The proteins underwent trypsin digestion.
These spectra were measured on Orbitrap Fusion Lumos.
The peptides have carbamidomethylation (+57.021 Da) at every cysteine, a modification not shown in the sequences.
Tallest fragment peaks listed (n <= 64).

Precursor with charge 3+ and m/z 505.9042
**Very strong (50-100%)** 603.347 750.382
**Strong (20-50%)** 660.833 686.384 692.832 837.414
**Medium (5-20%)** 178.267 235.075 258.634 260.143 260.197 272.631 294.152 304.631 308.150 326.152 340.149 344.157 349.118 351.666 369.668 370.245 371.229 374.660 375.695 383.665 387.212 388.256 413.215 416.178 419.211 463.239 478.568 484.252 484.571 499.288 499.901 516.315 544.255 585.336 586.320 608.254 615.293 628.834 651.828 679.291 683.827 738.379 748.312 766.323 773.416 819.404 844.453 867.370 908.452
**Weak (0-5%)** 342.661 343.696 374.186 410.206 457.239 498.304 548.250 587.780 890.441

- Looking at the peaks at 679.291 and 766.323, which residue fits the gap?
  The peaks are 87.032 apart, matching serine (S) with residue mass 87.032.

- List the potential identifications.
  1) MKNSM[+15.9949]ASM[+15.9949]SQQLK, high

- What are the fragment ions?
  {"603.347": "y5+", "750.382": "y6+", "837.414": "y7+", "692.832": "y12++", "686.384": "y6-CH4SO+", "660.833": "y12-CH4SO++", "484.571": "precursor-CH4SO+++", "908.452": "y8+", "679.291": "b6+", "773.416": "y7-CH4SO+", "260.197": "y2+", "499.901": "precursor-H2O+++", "516.315": "y4+", "388.256": "y3+", "608.254": "b5+", "499.288": "y4-NH3+", "374.660": "b7-H2O++", "748.312": "b7-H2O+", "766.323": "b7+", "683.827": "y12-H2O++", "260.143": "b2+", "819.404": "y7-H2O+", "383.665": "b7++", "844.453": "y8-CH4SO+", "304.631": "b5++", "371.229": "y3-NH3+", "419.211": "y7++", "344.157": "internal SQQ", "340.149": "b6++", "375.695": "y6++", "235.075": "internal SM[+15.9949]", "544.255": "b5-CH4SO+", "586.320": "y5-NH3+", "370.245": "y3-H2O+", "585.336": "y5-H2O+", "387.212": "y7-CH4SO++", "349.118": "internal NSM[+15.9949]", "615.293": "b6-CH4SO+", "890.441": "y8-H2O+", "374.186": "b3+", "343.696": "y6-CH4SO++", "410.206": "y7-H2O++", "498.304": "y4-H2O+", "457.239": "internal SQQL"}